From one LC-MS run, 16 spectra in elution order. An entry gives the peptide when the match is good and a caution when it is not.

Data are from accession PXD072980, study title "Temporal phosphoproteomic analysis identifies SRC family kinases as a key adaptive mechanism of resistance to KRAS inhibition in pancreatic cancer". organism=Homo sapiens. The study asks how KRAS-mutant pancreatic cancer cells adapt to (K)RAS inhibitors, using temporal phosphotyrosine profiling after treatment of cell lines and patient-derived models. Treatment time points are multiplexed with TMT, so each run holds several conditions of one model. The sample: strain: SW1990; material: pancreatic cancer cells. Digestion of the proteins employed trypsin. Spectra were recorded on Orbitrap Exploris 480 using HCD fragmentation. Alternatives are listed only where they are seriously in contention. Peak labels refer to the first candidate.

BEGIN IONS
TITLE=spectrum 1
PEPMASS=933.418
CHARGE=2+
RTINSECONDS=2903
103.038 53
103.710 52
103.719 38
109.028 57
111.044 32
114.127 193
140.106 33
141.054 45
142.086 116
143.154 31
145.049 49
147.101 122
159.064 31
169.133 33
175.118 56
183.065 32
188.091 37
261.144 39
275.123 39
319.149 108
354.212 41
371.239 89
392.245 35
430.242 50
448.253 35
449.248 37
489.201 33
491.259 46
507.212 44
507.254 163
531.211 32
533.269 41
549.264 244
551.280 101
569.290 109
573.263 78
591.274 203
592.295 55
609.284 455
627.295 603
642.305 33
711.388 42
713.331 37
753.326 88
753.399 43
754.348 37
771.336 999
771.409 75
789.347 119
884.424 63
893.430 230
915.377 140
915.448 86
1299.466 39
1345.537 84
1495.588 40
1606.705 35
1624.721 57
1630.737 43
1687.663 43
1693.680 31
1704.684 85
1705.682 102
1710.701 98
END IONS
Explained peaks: y1 +R 175.12, y3 +PV 371.24, y11 1345.54, b1 +[TMTpro]-S 392.25, b8 1299.47, b10 +PV 1495.59, y3-17 354.21, parent-98^2+ 884.42
Top hit: [TMTpro]-SEGTY[Phospho]C[Carbamidomethyl]C[Carbamidomethyl]GPVPVR - probable
Modifications: a TMTpro tag on the N-terminus, phosphorylation on Y5, carbamidomethylation on C6 and carbamidomethylation on C7; Cleavages seen: 5 of 12; Organism: Homo sapiens; Residues whose order the peaks leave open: G3-G8, P9-V10, P11-V12

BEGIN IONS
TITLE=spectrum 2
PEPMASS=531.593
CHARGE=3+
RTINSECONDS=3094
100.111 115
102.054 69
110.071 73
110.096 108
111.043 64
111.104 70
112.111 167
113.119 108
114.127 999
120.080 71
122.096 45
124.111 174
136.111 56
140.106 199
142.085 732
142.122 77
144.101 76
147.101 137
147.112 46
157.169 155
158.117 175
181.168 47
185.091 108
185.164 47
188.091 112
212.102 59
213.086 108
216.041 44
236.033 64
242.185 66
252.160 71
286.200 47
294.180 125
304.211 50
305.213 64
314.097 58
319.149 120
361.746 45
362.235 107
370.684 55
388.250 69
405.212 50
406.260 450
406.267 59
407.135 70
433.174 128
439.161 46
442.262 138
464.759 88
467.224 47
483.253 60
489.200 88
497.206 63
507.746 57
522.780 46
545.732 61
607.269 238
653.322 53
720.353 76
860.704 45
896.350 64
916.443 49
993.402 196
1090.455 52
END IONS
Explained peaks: y3 +YER 467.22, y5 +SV 653.32, y6 +Y[Phospho] 896.35, y7 +P 993.40, y7^2+ 497.21, y8 +P 1090.46, y8^2+ 545.73, b1 +[TMTpro]-T 406.26, imm E 102.05, imm Y(ph) 216.04, whole tag 305.21
Top hit: [TMTpro]-TPPPY[Phospho]SVYER - probable
Modifications: a TMTpro tag on the N-terminus and phosphorylation on Y5; Cleavages seen: 6 of 9; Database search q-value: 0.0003; Organism: Homo sapiens; Residues whose order the peaks leave open: S6-V7, Y8-R10

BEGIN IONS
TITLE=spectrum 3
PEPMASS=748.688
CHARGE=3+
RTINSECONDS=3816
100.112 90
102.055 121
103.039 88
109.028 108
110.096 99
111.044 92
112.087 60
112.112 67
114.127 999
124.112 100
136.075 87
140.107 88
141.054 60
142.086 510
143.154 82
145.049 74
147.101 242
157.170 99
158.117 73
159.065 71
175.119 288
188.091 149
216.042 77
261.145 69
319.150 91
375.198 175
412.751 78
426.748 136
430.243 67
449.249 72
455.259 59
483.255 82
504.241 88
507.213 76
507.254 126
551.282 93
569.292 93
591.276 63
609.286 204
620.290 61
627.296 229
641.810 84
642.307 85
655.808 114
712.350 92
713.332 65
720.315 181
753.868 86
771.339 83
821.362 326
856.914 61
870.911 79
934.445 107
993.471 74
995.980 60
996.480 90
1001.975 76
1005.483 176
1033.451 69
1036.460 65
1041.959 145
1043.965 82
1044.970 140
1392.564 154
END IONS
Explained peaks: y1 +R 175.12, y3 +AE 375.20, y4 +E 504.24, y6 +SE 720.32, y7 +T 821.36, y8 +L 934.45, y9 +A 1005.48, y12 +GSY[Phospho] 1392.56, b4^2+ 426.75, b5^2+ +G 455.26, b7^2+ +SY[Phospho] 620.29, b8^2+ +A 655.81, b9^2+ +L 712.35, b12^2+ +TSE 870.91, b10-18^2+ 753.87, imm E 102.06, imm R-17 112.09, imm Y 136.08, imm Y(ph) 216.04
Top hit: [TMTpro]-VRYEGSY[Phospho]ALTSEEAER - confident
Modifications: a TMTpro tag on the N-terminus and phosphorylation on Y7; Cleavages seen: 9 of 15; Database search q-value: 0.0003; Organism: Homo sapiens; Residues whose order the peaks leave open: V1-E4, S6-Y7, S11-E12, A14-E15

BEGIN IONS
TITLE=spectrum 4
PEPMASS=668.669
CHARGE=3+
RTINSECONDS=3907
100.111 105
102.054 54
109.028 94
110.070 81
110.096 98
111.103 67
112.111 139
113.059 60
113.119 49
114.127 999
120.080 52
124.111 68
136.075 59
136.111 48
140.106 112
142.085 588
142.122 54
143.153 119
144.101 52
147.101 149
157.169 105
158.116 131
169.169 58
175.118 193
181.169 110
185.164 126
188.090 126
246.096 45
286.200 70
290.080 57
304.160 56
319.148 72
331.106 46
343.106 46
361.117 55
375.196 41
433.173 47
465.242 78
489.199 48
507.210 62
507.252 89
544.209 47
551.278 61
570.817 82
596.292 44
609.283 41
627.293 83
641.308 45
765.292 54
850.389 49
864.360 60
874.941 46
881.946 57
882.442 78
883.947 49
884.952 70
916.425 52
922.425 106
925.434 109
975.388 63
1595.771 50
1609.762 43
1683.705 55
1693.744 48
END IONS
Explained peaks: y1 +R 175.12, y2 +E 304.16, y3 +A 375.20, y5 +Y[Phospho]F 765.29, y6 +V 864.36, b1 +[TMTpro]-C[Carbamidomethyl] 465.24, b4^2+ +NK[TMTpro]E 570.82, y7-18 975.39, imm E 102.05, imm F 120.08, imm Y 136.08
Top hit: [TMTpro]-C[Carbamidomethyl]NK[TMTpro]EVY[Phospho]FAER - probable
Modifications: a TMTpro tag on the N-terminus, carbamidomethylation on C1, a TMTpro tag on K3 and phosphorylation on Y6; Cleavages seen: 6 of 9; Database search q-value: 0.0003; Organism: Homo sapiens; Residues whose order the peaks leave open: N2-E4, Y6-F7

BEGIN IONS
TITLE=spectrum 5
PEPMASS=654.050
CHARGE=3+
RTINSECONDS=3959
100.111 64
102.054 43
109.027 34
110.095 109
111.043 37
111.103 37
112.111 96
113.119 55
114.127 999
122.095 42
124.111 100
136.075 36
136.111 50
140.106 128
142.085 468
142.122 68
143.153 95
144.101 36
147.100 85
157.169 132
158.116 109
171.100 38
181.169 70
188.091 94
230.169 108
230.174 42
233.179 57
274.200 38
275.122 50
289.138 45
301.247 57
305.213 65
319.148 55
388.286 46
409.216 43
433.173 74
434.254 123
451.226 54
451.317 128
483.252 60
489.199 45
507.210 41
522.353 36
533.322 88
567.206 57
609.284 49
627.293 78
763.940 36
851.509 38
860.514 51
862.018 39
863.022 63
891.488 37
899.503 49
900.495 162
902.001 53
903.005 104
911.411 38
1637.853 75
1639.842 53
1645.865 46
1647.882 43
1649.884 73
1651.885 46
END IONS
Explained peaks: y1 +K[TMTpro] 451.32, y7^2+ 763.94, b1 +[TMTpro]-E 434.25, b2 +V 533.32, imm E 102.05, imm Y 136.08, whole tag 305.21
Top hit: [TMTpro]-EVSTY[Phospho]IK[TMTpro]K[TMTpro] - likely / [TMTpro]-EVST[Phospho]YIK[TMTpro]K[TMTpro] - unlikely

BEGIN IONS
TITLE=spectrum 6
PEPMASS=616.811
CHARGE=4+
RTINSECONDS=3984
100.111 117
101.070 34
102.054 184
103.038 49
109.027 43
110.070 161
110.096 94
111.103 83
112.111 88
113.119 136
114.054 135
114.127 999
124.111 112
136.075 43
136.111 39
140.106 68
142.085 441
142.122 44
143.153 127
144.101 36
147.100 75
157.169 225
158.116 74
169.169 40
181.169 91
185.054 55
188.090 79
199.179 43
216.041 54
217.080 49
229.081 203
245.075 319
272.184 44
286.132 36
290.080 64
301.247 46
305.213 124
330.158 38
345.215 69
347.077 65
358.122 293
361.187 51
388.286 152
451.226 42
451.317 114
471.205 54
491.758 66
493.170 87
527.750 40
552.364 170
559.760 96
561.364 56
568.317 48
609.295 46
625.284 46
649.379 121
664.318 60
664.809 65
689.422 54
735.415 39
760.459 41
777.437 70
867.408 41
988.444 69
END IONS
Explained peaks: y1 +K[TMTpro] 451.32, y2 +T 552.36, y3 +H 689.42, y3^2+ 345.22, y4 +A 760.46, y6^2+ +Y[Phospho]D 559.76, y7^2+ +V 609.30, b1 +[Acetyl]-A 114.05, b2 +D 229.08, b3 +E 358.12, b4 +L 471.21, y8-18^2+ 664.32, y8-17^2+ 664.81, internal SEK[TMTpro] 649.38, internal SEK[TMTpro]Q 777.44, imm Q 101.07, imm E 102.05, imm H 110.07, imm Y 136.08, imm Y(ph) 216.04, whole tag 305.21
Top hit: [Acetyl]-ADELSEK[TMTpro]QVY[Phospho]DAHTK[TMTpro] - confident
Modifications: acetylation on the N-terminus, a TMTpro tag on K7, phosphorylation on Y10 and a TMTpro tag on K15; Cleavages seen: 10 of 14; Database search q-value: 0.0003; Organism: Homo sapiens; Residues whose order the peaks leave open: S5-Q8, Y10-D11

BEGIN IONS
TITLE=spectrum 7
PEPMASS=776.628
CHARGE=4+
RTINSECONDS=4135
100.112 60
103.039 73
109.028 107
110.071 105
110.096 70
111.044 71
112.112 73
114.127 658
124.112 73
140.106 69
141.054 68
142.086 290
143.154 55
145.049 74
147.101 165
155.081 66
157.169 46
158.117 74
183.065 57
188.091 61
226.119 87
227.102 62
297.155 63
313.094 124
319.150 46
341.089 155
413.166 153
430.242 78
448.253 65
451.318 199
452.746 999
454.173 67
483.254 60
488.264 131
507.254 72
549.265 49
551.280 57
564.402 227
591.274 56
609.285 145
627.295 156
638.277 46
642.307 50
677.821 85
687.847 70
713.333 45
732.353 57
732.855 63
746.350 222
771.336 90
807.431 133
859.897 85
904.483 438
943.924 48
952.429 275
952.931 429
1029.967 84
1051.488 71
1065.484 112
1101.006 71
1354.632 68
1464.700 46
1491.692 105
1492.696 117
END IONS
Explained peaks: y1 +K[TMTpro] 451.32, y2 +L 564.40, y3 +Y[Phospho] 807.43, y4 +P 904.48, y4^2+ 452.75, y5^2+ +A 488.26, b6^2+ 549.27, b8 +QE 1354.63, b8^2+ 677.82, b9 +H 1491.69, b9^2+ 746.35, b13^2+ 952.43, b13-17^2+ 943.92, internal PGA 226.12, internal PGAA 297.16, internal PEAD 413.17, internal PY[Phospho]L 454.17, imm H 110.07, b13^2+ M+1 952.93, b9 M+1 1492.70
Top hit: [TMTpro]-YC[Carbamidomethyl]RPESQEHPEADPGAAPY[Phospho]LK[TMTpro] - probable
Modifications: a TMTpro tag on the N-terminus, carbamidomethylation on C2, phosphorylation on Y19 and a TMTpro tag on K21; Cleavages seen: 9 of 20; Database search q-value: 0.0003; Organism: Homo sapiens; Residues whose order the peaks leave open: Y1-S6, Q7-E8, P10-D13, P14-A16

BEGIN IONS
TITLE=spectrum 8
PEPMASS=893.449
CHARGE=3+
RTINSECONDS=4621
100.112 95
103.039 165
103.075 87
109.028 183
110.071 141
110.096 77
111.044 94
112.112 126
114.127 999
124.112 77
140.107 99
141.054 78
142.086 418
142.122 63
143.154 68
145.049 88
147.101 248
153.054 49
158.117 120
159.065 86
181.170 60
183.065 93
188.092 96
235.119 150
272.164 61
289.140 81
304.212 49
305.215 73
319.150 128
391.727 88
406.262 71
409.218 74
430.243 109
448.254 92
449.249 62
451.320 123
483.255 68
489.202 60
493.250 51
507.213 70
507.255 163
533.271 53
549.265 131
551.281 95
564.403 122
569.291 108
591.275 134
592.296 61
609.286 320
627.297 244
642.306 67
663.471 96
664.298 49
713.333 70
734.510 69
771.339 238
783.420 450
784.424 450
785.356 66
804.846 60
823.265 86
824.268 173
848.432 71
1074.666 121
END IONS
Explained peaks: y1 +K[TMTpro] 451.32, y2 +L 564.40, y3 +V 663.47, y4 +A 734.51, b1 +[TMTpro]-T 406.26, b4 +YVD 783.42, imm H 110.07, whole tag 305.22, b4 M+1 784.42
Top hit: [TMTpro]-TYVDPHTY[Phospho]EDPNQAVLK[TMTpro] - probable / [TMTpro]-TYVDPHT[Phospho]YEDPNQAVLK[TMTpro] - unlikely
Modifications: a TMTpro tag on the N-terminus, phosphorylation on Y8 and a TMTpro tag on K17; Cleavages seen: 6 of 16; Organism: Homo sapiens; Residues whose order the peaks leave open: Y2-D4, P5-Q13

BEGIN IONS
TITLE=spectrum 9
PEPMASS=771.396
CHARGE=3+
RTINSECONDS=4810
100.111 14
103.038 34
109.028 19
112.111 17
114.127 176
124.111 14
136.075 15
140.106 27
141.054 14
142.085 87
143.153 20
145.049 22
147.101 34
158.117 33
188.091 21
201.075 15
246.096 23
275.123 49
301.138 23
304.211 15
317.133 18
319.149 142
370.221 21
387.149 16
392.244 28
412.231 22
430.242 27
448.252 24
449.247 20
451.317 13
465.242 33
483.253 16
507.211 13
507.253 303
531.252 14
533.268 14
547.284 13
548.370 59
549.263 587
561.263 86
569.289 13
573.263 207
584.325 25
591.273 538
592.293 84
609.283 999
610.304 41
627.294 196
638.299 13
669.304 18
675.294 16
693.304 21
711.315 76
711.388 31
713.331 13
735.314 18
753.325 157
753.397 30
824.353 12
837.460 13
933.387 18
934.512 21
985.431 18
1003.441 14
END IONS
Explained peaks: y1 +K[TMTpro] 451.32, y2 +P 548.37, y5 +SSD 837.46, y6 +P 934.51, b1 +[TMTpro]-S 392.24, b6 1003.44, b6-18 985.43, imm Y 136.08
Top hit: [TMTpro]-SPPSY[Phospho]SVLYPSSDPK[TMTpro] - probable
Modifications: a TMTpro tag on the N-terminus, phosphorylation on Y5 and a TMTpro tag on K15; Cleavages seen: 6 of 14; Organism: Homo sapiens; Residues whose order the peaks leave open: P2-S6, V7-Y9, S11-D13

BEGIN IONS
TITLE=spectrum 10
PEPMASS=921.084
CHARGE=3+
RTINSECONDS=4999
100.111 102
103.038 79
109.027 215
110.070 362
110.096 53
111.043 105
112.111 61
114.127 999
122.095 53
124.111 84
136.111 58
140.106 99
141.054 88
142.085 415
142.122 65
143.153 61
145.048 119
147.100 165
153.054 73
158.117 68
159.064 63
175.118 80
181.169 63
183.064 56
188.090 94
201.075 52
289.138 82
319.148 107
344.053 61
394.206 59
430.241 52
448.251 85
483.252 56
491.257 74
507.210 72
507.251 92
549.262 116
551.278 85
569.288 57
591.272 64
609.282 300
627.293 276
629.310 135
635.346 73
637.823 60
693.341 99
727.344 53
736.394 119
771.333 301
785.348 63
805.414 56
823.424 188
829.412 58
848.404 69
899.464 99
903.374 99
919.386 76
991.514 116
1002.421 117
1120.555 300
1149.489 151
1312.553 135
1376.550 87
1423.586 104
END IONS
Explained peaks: y1 +R 175.12, y7 919.39, y10 +YFM[Oxidation] 1376.55, b3 +[TMTpro]-GLC[Carbamidomethyl] 635.35, b4 +T 736.39, b5 +S 823.42, b7 +PA 991.51, b8 +E 1120.56, b9^2+ +H 629.31, b10^2+ +Q 693.34, b12^2+ +YF 848.40, y8-64 1002.42, y9-64 1149.49, y10-64 1312.55, b5-18 805.41, imm H 110.07
Top hit: [TMTpro]-GLC[Carbamidomethyl]TSPAEHQYFM[Oxidation]TEY[Phospho]VATR - confident
Modifications: a TMTpro tag on the N-terminus, carbamidomethylation on C3, oxidation on M13 and phosphorylation on Y16; Cleavages seen: 10 of 19; Organism: Homo sapiens; Residues whose order the peaks leave open: G1-C3, P6-A7, Y11-F12, T14-T19

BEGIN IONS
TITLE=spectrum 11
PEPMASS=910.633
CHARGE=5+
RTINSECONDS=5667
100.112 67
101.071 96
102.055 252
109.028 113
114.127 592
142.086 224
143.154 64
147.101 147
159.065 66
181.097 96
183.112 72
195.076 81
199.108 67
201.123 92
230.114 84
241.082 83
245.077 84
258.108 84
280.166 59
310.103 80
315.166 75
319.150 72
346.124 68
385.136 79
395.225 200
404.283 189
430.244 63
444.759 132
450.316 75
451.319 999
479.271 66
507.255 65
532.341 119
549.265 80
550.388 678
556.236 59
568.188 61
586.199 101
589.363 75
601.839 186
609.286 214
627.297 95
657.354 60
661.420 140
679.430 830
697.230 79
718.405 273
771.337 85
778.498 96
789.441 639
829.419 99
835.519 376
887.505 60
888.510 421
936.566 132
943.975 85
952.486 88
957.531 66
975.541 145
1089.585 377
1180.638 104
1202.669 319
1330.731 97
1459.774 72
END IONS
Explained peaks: y1 +K[TMTpro] 451.32, y2 +V 550.39, y3 +E 679.43, y4 +V 778.50, y5 +G 835.52, y6 +T 936.57, y8 +DE 1180.64, b1 +[TMTpro]-V 404.28, b2 +Q 532.34, b3 +G 589.36, b4 +E 718.41, b5 +A 789.44, b6 +V 888.51, b7 +S 975.54, b8 +N 1089.59, b9 +I 1202.67, b10 +Q 1330.73, b11 +E 1459.77, y3-18 661.42, b7-18 957.53, internal TP-18 181.10, internal TP 199.11, internal TQ 230.11, internal DE 245.08, internal QE 258.11, internal SNI 315.17, internal EES 346.12, imm Q 101.07, imm E 102.06
Top hit: [TMTpro]-VQGEAVSNIQENTQTPT[Phospho]VQEESEEEEVDETGVEVK[TMTpro] - unlikely / [TMTpro]-VQGEAVSNIQENTQT[Phospho]PTVQEESEEEEVDETGVEVK[TMTpro] - unlikely / [TMTpro]-VQGEAVSNIQENTQTPTVQEES[Phospho]EEEEVDETGVEVK[TMTpro] - unlikely / [TMTpro]-VQGEAVSNIQENT[Phospho]QTPTVQEESEEEEVDETGVEVK[TMTpro] - unlikely
Organism: Homo sapiens

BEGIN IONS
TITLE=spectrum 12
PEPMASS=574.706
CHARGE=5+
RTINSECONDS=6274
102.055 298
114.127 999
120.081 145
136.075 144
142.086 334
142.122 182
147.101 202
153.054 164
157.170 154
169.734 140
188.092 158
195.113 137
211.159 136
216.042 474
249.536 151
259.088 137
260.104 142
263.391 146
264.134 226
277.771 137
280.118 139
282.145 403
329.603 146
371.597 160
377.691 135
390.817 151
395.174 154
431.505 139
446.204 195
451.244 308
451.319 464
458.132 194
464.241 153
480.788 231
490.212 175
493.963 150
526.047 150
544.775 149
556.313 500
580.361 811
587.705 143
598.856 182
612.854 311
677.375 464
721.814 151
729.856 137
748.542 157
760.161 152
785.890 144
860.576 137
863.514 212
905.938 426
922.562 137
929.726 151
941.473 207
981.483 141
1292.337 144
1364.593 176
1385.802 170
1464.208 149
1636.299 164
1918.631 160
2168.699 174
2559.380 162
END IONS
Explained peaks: y1 +K[TMTpro] 451.32, y2 +E 580.36, y5 +PSV 863.51, y6^2+ +P 480.79, b6^2+ 451.24, b8^2+ +PL 556.31, b9^2+ +L 612.85, b10^2+ +E 677.38, b13^2+ +VY[Phospho]D 905.94, internal PPS-18 264.13, internal PPS 282.15, internal VY[Phospho]D 458.13, imm E 102.06, imm Y 136.08, imm Y(ph) 216.04
Top hit: [TMTpro]-GPNGRDPLLEVY[Phospho]DVPPSVEK[TMTpro] - probable
Modifications: a TMTpro tag on the N-terminus, phosphorylation on Y12 and a TMTpro tag on K20; Cleavages seen: 9 of 19; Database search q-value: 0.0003; Organism: Homo sapiens; Residues whose order the peaks leave open: G1-D6, P7-L8, V11-D13, P16-V18

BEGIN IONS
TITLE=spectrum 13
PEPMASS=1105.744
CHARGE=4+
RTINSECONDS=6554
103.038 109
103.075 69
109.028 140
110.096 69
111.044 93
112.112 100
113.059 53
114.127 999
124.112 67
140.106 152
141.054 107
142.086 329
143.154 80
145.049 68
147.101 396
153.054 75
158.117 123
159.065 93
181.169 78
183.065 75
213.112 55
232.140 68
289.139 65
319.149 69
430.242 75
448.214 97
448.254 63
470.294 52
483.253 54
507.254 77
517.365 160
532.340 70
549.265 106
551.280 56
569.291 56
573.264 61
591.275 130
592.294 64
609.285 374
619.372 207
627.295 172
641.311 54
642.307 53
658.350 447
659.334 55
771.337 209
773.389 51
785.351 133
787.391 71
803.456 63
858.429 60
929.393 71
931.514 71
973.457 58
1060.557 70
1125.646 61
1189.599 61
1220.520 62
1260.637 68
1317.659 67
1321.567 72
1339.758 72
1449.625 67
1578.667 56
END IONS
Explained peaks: y2 +GR 232.14, y4 +SE 448.21, y6 +PL 658.35, y7 +E 787.39, y8 +A 858.43, y11 +DSC[Carbamidomethyl] 1220.52, y12 +T 1321.57, y13 +Q 1449.63, y14 +E 1578.67, b2 +[TMTpro]-NL 532.34, b3 +S 619.37, b5 +PS 803.46, b6 +Q 931.51, b7 +E 1060.56, b8 +E 1189.60, b9 +A 1260.64, b10 +G 1317.66
Top hit: [TMTpro]-NLSPSQEEAGLEDGVS[Phospho]GEISDTELEQTDSC[Carbamidomethyl]AEPLSEGR - unlikely / [TMTpro]-NLSPSQEEAGLEDGVSGEISDT[Phospho]ELEQTDSC[Carbamidomethyl]AEPLSEGR - unlikely / [TMTpro]-NLSPSQEEAGLEDGVSGEIS[Phospho]DTELEQTDSC[Carbamidomethyl]AEPLSEGR - unlikely
Organism: Homo sapiens

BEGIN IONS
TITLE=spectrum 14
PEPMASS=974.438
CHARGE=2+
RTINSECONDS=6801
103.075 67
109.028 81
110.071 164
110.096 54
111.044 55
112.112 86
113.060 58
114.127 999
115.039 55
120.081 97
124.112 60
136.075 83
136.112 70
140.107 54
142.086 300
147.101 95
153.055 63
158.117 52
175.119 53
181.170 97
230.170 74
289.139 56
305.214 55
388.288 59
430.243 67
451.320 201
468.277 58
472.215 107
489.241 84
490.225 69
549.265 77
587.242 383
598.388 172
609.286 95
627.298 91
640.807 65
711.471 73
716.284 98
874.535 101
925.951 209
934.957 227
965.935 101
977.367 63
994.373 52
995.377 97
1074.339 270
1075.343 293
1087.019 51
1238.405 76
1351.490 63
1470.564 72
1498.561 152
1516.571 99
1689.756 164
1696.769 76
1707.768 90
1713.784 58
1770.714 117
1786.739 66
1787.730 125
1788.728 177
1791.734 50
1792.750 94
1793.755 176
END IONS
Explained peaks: y1 +K[TMTpro] 451.32, y2 +F 598.39, y3 +L 711.47, y4 +Y 874.54, b4 472.22, b5 +D 587.24, b6 +E 716.28, b8 +Y[Phospho]D 1074.34, imm F 120.08, imm Y 136.08, whole tag 305.21, b8 M+1 1075.34
Top hit: [Acetyl]-GTRDDEY[Phospho]DYLFK[TMTpro] - confident
Modifications: acetylation on the N-terminus, phosphorylation on Y7 and a TMTpro tag on K12; Cleavages seen: 7 of 11; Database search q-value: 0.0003; Residues whose order the peaks leave open: G1-D4, Y7-D8

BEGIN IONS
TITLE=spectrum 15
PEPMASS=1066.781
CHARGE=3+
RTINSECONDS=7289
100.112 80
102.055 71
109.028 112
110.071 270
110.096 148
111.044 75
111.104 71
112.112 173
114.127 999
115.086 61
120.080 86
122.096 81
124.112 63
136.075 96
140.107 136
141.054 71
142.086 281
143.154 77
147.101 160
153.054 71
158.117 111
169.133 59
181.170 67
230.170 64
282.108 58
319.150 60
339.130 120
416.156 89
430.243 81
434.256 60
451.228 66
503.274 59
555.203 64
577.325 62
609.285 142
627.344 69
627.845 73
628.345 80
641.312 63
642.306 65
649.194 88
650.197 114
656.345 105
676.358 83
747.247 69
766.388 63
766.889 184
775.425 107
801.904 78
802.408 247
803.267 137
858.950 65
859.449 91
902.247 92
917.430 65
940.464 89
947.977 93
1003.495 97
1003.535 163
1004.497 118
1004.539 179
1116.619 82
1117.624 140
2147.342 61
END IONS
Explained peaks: b1 +[TMTpro]-E 434.26, b3 +NQ 676.36, b4 +V 775.43, b6 +VE 1003.54, b7 +L 1116.62, b8^2+ +H 627.34, b10^2+ +YD 766.39, b11^2+ +A 801.90, y6-18 649.19, y8-18 803.27, imm E 102.06, imm H 110.07, imm Y 136.08, b8^2+ M+1 627.85, b8^2+ M+2 628.35, b6 M+1 1004.54
Top hit: [TMTpro]-ENQVVELHYDAIC[Carbamidomethyl]QY[Phospho]MGPSDTDDD - possible / [TMTpro]-ENQVVELHYDAIC[Carbamidomethyl]QYMGPSDT[Phospho]DDD - unlikely / [TMTpro]-ENQVVELHYDAIC[Carbamidomethyl]QYMGPS[Phospho]DTDDD - unlikely
Organism: Homo sapiens

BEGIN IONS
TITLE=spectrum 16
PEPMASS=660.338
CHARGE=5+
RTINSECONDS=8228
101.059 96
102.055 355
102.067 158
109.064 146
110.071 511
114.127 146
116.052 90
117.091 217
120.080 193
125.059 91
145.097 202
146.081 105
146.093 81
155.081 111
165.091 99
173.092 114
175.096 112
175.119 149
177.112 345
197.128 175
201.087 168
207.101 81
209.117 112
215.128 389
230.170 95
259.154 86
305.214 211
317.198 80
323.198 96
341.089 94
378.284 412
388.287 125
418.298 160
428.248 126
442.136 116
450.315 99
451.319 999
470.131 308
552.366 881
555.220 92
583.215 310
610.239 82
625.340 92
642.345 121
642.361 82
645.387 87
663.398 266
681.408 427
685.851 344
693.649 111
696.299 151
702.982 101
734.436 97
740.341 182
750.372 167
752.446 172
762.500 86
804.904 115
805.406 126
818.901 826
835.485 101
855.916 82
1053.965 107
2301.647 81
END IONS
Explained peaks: y1 +K[TMTpro] 451.32, y2 +T 552.37, y3 +E 681.41, y4 +A 752.45, b1 +[TMTpro]-I 418.30, b10^2+ 685.85, b11^2+ +E 750.37, b12^2+ +H 818.90, b16^3+ 740.34, y3-18 663.40, y4-18 734.44, y5-18 835.49, internal TA-28 145.10, internal TA-18 155.08, internal TA 173.09, internal AE 201.09, internal PY[Phospho] 341.09, internal PY[Phospho]E 470.13, internal PY[Phospho]EL 583.22, internal PY[Phospho]ELL 696.30, imm E 102.06, imm H 110.07, whole tag 305.21
Top hit: [TMTpro]-IHGSAAREEDEHPY[Phospho]ELLLTAETK[TMTpro] - possible / [TMTpro]-IHGSAAREEDEHPYELLLT[Phospho]AETK[TMTpro] - unlikely
Organism: Homo sapiens